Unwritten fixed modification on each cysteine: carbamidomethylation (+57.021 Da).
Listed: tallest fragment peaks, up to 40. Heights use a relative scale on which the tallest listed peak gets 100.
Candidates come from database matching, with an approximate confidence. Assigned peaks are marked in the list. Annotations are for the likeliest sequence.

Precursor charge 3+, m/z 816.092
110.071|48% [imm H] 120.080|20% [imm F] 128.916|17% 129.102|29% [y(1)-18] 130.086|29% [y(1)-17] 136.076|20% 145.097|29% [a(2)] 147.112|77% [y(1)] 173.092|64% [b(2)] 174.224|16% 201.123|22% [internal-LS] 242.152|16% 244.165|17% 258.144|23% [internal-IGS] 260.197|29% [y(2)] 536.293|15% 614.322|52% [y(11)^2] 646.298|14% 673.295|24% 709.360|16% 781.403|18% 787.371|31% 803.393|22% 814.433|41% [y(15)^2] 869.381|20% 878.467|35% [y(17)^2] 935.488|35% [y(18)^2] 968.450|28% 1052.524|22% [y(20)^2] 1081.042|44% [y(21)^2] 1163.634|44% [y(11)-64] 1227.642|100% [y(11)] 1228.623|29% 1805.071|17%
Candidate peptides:
  TAIGSFNGALSTVPVHEM(ox)GTTVIK - high
Chemical formula: C107H176N28O35S
Residues whose order the peaks leave open: T1-A2, S5-F6, G8-A9, L10-V13, P14-V22

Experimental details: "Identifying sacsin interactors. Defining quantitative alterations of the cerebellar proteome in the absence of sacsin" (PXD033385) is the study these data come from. Species listed for the study: Homo sapiens and Mus musculus. Sample details: strain: C57BL/6; material: cerebellum; genotype: wild type; extract: whole tissue lysate (8 M urea); method: Orbitrap Exploris 480. Proteolysis: trypsin. MS/MS fragmentation: HCD.